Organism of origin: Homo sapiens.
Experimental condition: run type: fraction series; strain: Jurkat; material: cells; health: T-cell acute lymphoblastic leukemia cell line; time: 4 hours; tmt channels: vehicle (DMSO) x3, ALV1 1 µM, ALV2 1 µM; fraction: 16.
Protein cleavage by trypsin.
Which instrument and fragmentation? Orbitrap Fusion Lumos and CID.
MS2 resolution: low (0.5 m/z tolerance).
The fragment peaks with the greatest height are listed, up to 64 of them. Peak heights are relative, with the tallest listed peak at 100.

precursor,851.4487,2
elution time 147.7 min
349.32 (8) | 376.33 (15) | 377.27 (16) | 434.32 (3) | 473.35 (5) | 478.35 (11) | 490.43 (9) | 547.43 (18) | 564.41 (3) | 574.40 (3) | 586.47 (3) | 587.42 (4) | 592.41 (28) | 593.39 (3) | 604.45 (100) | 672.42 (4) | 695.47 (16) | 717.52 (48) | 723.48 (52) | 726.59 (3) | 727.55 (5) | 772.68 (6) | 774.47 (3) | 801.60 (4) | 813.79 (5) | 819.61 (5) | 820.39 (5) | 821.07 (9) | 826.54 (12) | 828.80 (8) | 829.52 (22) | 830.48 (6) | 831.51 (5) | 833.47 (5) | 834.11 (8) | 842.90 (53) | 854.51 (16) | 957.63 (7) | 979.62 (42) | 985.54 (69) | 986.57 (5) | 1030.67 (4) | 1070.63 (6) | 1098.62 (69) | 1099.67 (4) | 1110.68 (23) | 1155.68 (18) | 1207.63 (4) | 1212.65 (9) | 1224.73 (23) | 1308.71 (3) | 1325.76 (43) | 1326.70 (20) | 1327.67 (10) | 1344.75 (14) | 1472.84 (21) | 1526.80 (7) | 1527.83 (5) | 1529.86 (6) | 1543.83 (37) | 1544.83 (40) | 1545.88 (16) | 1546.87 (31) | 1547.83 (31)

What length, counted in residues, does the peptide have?
A total of 11 residues.

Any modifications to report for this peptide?
Yes. Modification list: a TMT 6/10/11-plex tag on the N-terminus and a TMT 6/10/11-plex tag on K11.

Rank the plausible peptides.
[TMT6plex]-FTNMMMIGGNK[TMT6plex]
Estimated probability: 99%

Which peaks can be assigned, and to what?
mz,ion
349.32,a1
376.33,y1
377.27,b1
473.35,y2-NH3
478.35,b2
490.43,y2
547.43,y3
564.41,a3
574.40,b3-H2O
586.47,y4-H2O
587.42,y4-NH3
592.41,b3
593.39,b3 13C
604.45,y4
695.47,a4
717.52,y5
723.48,b4
826.54,a5
842.90,p-H2O++
854.51,b5
957.63,a6
979.62,y7
985.54,b6
986.57,b6 13C
1070.63,a7
1098.62,b7
1099.67,b7 13C
1110.68,y8
1155.68,b8
1207.63,y9-NH3
1212.65,b9
1224.73,y9
1325.76,y10

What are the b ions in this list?
b1, b2, b3, b4, b5, b6, b7, b8 and b9.